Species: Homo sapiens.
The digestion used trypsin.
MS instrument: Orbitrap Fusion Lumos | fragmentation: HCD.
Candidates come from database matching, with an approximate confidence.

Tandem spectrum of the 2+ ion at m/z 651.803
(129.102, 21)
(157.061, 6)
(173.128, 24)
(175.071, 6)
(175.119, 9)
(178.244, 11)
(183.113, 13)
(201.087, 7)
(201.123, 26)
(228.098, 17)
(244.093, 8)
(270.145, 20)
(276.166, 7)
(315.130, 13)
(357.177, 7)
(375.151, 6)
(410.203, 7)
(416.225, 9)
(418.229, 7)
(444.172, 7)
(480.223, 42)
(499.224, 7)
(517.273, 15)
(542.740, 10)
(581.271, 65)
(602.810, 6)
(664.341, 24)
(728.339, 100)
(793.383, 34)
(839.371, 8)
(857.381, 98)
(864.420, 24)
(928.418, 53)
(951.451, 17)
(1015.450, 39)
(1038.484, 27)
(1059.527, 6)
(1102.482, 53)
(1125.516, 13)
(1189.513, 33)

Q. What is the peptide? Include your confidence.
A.
  LSSSAEFTGM[Oxidation]TR, high

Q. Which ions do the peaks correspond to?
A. 157.061: SS-H2O internal, 173.128: a2, 175.071: SS internal, 175.119: y1, 183.113: b2-H2O, 201.087: AE internal, 201.123: b2, 270.145: b3-H2O, 276.166: y2, 357.177: b4-H2O, 375.151: SSAE internal, 416.225: y4-CH4SO, 480.223: y4, 499.224: y9-H2O^2, 517.273: y5-CH4SO, 542.740: y10-H2O^2, 581.271: y5, 664.341: y6-CH4SO, 728.339: y6, 793.383: y7-CH4SO, 839.371: y7-H2O, 857.381: y7, 864.420: y8-CH4SO, 928.418: y8, 951.451: y9-CH4SO, 1015.450: y9, 1038.484: y10-CH4SO, 1102.482: y10, 1125.516: y11-CH4SO, 1189.513: y11

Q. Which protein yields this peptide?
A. Leucine--tRNA ligase, mitochondrial (LARS2, Q15031), residues 408 to 419.

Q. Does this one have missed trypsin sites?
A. Missed sites: 0.